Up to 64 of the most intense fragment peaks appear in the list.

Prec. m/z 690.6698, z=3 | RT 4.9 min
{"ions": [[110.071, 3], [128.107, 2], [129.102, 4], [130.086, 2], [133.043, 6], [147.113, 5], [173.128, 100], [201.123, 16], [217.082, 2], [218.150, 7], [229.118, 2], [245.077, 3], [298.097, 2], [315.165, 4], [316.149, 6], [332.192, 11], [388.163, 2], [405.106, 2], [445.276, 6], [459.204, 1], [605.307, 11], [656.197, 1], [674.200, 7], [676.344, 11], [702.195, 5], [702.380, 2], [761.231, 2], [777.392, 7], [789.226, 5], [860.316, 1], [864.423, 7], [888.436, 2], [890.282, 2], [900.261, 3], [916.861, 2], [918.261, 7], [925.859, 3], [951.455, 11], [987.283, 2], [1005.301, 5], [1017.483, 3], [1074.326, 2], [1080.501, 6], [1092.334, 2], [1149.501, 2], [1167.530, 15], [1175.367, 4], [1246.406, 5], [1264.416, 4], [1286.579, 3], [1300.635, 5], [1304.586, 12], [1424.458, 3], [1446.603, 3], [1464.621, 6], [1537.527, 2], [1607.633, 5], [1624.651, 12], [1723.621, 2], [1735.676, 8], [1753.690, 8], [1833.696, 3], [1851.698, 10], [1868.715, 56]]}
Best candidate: SPTAQSPTPSVEADSPDQKK [probable]
Mods: none; Theoretical neutral mass: 2068.9913 Da; Precursor mass error: -1.8 ppm; Explained intensity: 5%; Cleavages seen: 5 of 19; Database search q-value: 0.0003; Residues whose order the peaks leave open: S1-T8, P9-V11, A13-D14, S15-K19
What each peak is: 129.102 -> y1-H2O, 130.086 -> y1-NH3, 147.113 -> y1, 702.380 -> y6, 888.436 -> y8, 1017.483 -> y9, 1300.635 -> y12

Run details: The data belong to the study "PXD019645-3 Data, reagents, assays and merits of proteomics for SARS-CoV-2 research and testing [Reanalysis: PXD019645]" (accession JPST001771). Sample conditions: material: cells. Proteins were digested with trypsin. The peptides were measured on Orbitrap Fusion Lumos.